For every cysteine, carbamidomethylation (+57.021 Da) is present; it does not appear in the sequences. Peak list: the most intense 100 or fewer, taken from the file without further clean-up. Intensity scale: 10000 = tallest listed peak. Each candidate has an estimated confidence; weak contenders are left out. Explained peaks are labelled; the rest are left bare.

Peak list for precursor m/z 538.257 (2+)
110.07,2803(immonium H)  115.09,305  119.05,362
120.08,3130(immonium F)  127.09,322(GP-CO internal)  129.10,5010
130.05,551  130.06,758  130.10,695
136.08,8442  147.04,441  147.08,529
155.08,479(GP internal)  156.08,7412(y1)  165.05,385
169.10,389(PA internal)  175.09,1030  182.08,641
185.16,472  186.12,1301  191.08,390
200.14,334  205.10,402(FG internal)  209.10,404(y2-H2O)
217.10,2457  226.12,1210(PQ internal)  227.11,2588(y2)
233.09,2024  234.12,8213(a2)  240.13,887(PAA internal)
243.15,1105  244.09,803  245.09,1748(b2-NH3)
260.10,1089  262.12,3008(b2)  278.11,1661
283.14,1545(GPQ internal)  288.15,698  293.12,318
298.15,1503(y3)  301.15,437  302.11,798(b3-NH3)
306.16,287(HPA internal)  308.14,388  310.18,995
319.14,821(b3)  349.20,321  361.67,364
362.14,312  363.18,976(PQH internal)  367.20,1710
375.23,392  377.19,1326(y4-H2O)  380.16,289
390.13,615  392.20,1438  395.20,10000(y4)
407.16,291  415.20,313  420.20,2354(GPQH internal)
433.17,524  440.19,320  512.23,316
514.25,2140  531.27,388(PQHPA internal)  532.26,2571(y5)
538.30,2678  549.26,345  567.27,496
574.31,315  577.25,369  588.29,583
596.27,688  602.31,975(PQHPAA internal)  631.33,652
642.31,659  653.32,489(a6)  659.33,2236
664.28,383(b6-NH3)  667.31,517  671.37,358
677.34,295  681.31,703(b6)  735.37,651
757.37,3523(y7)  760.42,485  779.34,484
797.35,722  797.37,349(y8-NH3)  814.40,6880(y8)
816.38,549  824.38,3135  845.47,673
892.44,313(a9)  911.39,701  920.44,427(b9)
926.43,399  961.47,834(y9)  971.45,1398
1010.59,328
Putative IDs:
1. NFGPQHPAAH | 0.99
Monoisotopic mass: 1074.4995 Da
Backbone bonds with an ion: 8 of 9
Measured neutral mass: 1074.499 Da
Peptide ends: one end was not made by the enzyme
Stretches of unproven order: P4-Q5

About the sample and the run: Source species: Caenorhabditis elegans. Conditions of this sample: strain: syp-4::ha(ie29); gfp::cosa-1(meIs8); genotype: HA-tagged SYP-4, GFP-tagged COSA-1; material: meiotic nuclei from germline; time: young adult (48 hours after L1); medium: peptone-enriched nematode growth medium with E. coli OP50; treatment: bait: anti-HA antibody (SYP-4::HA); extract: anti-HA immunoprecipitation, in-gel digestion. Digestion protease: chymotrypsin.